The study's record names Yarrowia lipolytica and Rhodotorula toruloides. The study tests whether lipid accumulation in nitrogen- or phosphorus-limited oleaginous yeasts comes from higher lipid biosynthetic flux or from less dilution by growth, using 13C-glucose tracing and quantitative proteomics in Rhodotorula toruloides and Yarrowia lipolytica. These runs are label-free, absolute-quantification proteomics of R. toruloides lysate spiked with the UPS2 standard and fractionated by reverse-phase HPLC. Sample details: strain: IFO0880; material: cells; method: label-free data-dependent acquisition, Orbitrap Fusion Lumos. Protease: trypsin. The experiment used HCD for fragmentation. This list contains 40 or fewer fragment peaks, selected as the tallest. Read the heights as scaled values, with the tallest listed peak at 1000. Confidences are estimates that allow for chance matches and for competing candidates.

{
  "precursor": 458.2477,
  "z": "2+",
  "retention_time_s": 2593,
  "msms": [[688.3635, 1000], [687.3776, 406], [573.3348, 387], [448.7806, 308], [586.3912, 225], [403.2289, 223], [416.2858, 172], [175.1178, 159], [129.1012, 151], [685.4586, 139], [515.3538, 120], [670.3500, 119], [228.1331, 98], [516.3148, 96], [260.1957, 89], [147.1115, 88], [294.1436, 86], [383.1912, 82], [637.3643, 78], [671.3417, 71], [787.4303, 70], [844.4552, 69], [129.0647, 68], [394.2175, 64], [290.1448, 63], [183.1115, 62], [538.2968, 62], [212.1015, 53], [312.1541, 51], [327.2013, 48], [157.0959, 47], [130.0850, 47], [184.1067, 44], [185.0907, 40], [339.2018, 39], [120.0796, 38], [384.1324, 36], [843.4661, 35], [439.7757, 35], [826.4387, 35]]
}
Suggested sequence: AGVDEVVAR
Probability correct: 0.70
Other candidates: other (0.30)
Measured neutral mass: 914.481 Da
Marked peaks: 129.0647 -> b2; 129.1012 -> int. GV-CO; 157.0959 -> int. GV; 175.1178 -> y1; 228.1331 -> b3; 394.2175 -> y7²⁺; 573.3348 -> y5; 670.3500 -> b7; 671.3417 -> y6-NH3; 688.3635 -> y6; 787.4303 -> y7; 826.4387 -> y8-H2O; 844.4552 -> y8